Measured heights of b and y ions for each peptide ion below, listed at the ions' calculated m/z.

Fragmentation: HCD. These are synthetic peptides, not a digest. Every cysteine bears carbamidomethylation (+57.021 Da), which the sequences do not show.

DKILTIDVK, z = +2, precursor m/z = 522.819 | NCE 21
<pre>
[147.113]=0.10 (y(1))
[244.129]=0.49 (b(2))
[246.181]=1.00 (y(2))
[357.213]=0.37 (b(3))
[361.208]=0.04 (y(3))
[465.305]=0.31 (y(8)++)
[470.297]=0.18 (b(4))
[474.292]=0.06 (y(4))
[571.345]=0.04 (b(5))
[575.340]=0.28 (y(5))
[684.429]=0.07 (b(6))
[688.424]=0.77 (y(6))
[799.456]=0.82 (b(7))
[801.508]=0.90 (y(7))
[898.524]=0.07 (b(8))
</pre>

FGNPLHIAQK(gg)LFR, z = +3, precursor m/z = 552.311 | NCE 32
<pre>
[175.119]=0.12 (y(1))
[205.097]=0.39 (b(2))
[319.140]=0.19 (b(3))
[322.187]=0.15 (y(2))
[333.672]=0.04 (b(6)++)
[339.208]=0.03 (y(4)++)
[435.271]=0.19 (y(3))
[495.298]=0.09 (y(7)++)
[529.277]=0.03 (b(5))
[563.828]=0.60 (y(8)++)
[620.370]=0.14 (y(9)++)
[666.336]=0.08 (b(6))
[668.896]=1.00 (y(10)++)
[677.409]=0.17 (y(4))
[725.917]=0.41 (y(11)++)
[754.428]=0.94 (y(12)++)
[779.420]=0.04 (b(7))
[805.468]=0.22 (y(5))
[850.457]=0.03 (b(8))
[876.505]=0.67 (y(6))
[978.516]=0.02 (b(9))
[989.589]=0.47 (y(7))
[1126.648]=0.31 (y(8))
[1239.732]=0.03 (y(9))
</pre>

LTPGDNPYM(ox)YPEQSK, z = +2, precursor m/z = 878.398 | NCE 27
<pre>
[147.113]=0.01 (y(1))
[215.139]=0.03 (b(2))
[234.145]=0.03 (y(2))
[362.203]=0.02 (y(3))
[579.760]=0.02 (y(9)++)
[588.299]=0.10 (y(5))
[636.782]=0.01 (y(10)++)
[751.362]=0.06 (y(6))
[771.332]=1.00 (y(13)++)
[821.856]=0.05 (y(14)++)
[898.398]=0.02 (y(7))
[1061.461]=0.01 (y(8))
[1158.514]=0.09 (y(9))
[1272.557]=0.03 (y(10))
[1444.605]=0.02 (y(12))
[1541.658]=0.05 (y(13))
</pre>

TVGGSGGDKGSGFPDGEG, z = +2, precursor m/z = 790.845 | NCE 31
<pre>
[201.123]=0.30 (b(2))
[205.082]=0.02 (y(2))
[258.145]=0.06 (b(3))
[262.103]=0.04 (y(3))
[315.166]=0.03 (b(4))
[377.130]=0.04 (y(4))
[402.198]=0.02 (b(5))
[474.183]=1.00 (y(5))
[554.257]=0.01 (b(13)++)
[621.251]=0.04 (y(6))
[631.268]=0.05 (b(8))
[660.297]=0.01 (b(15)++)
[753.329]=0.01 (b(17)++)
[759.363]=0.02 (b(9))
[822.326]=0.03 (y(9))
[903.417]=0.04 (b(11))
[950.421]=0.03 (y(10))
[960.438]=0.04 (b(12))
[1065.448]=0.01 (y(11))
[1107.506]=0.32 (b(13))
[1122.470]=0.02 (y(12))
[1179.491]=0.06 (y(13))
[1266.523]=0.03 (y(14))
[1319.586]=0.03 (b(15))
[1323.545]=0.04 (y(15))
[1376.608]=0.01 (b(16))
[1380.566]=0.27 (y(16))
</pre>

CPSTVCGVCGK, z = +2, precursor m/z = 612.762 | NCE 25
<pre>
[147.113]=0.08 (y(1))
[204.134]=0.28 (y(2))
[258.091]=0.33 (b(2))
[345.123]=0.27 (b(3))
[364.165]=0.52 (y(3))
[446.170]=0.13 (b(4))
[463.233]=0.03 (y(4))
[484.220]=0.15 (y(9)++)
[520.255]=0.36 (y(5))
[532.747]=0.78 (y(10)++)
[545.239]=0.19 (b(5))
[680.285]=1.00 (y(6))
[705.269]=0.04 (b(6))
[779.354]=0.51 (y(7))
[861.359]=0.12 (b(8))
[880.402]=0.47 (y(8))
[967.434]=0.61 (y(9))
[1021.390]=0.08 (b(9))
[1064.486]=0.10 (y(10))
</pre>

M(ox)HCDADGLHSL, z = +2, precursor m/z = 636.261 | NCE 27
<pre>
[110.071]=0.51 (immonium H)
[219.134]=0.09 (y(2))
[285.102]=0.67 (b(2))
[356.193]=0.46 (y(3))
[445.132]=0.15 (b(3))
[526.298]=0.30 (y(5))
[527.197]=1.00 (b(9)++)
[560.159]=0.14 (b(4))
[562.743]=0.18 (y(10)++)
[570.714]=0.72 (b(10)++)
[631.196]=0.08 (b(5))
[641.325]=0.09 (y(6))
[712.362]=0.09 (y(7))
[746.223]=0.26 (b(6))
[803.245]=0.14 (b(7))
[827.389]=0.18 (y(8))
[916.329]=0.81 (b(8))
[987.420]=0.73 (y(9))
[1124.479]=0.11 (y(10))
</pre>

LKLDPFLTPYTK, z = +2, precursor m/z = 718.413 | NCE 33
<pre>
[147.113]=0.05 (y(1))
[242.186]=0.43 (b(2))
[248.160]=0.18 (y(2))
[355.270]=0.22 (b(3))
[411.224]=0.05 (y(3))
[470.297]=0.37 (b(4))
[483.768]=0.06 (y(8)++)
[508.277]=0.91 (y(4))
[609.324]=0.23 (y(5))
[661.871]=0.16 (y(11)++)
[714.419]=0.03 (b(6))
[722.408]=0.10 (y(6))
[827.503]=0.03 (b(7))
[869.477]=0.06 (y(7))
[928.550]=0.06 (b(8))
[966.529]=1.00 (y(8))
[1081.556]=0.29 (y(9))
[1188.666]=0.03 (b(10))
[1194.641]=0.41 (y(10))
[1289.714]=0.01 (b(11))
</pre>

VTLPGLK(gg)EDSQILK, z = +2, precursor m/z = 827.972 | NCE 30
<pre>
[147.113]=0.04 (y(1))
[201.123]=0.05 (b(2))
[260.197]=0.05 (y(2))
[373.281]=0.02 (y(3))
[588.372]=0.03 (y(5))
[594.335]=0.02 (y(9)++)
[622.846]=0.02 (y(10)++)
[671.372]=1.00 (y(11)++)
[703.398]=0.02 (y(6))
[727.914]=0.16 (y(12)++)
[832.441]=0.04 (y(7))
[1074.579]=0.07 (y(8))
[1187.663]=0.02 (y(9))
[1244.684]=0.04 (y(10))
[1341.737]=0.19 (y(11))
[1454.821]=0.01 (y(12))
</pre>

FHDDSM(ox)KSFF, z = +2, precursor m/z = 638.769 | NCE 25
<pre>
[166.086]=0.11 (y(1))
[285.135]=1.00 (b(2))
[313.155]=0.25 (y(2))
[400.162]=0.16 (b(3))
[439.179]=0.07 (b(7)++)
[482.695]=0.34 (b(8)++)
[515.188]=0.09 (b(4))
[528.282]=0.09 (y(4))
[556.229]=0.73 (b(9)++)
[565.235]=0.93 (y(9)++)
[602.221]=0.05 (b(5))
[675.317]=0.02 (y(5))
[749.256]=0.16 (b(6))
[762.349]=0.09 (y(6))
[877.351]=0.34 (b(7))
[964.383]=0.11 (b(8))
[992.403]=0.75 (y(8))
[1111.451]=0.05 (b(9))
[1129.462]=0.02 (y(9))
</pre>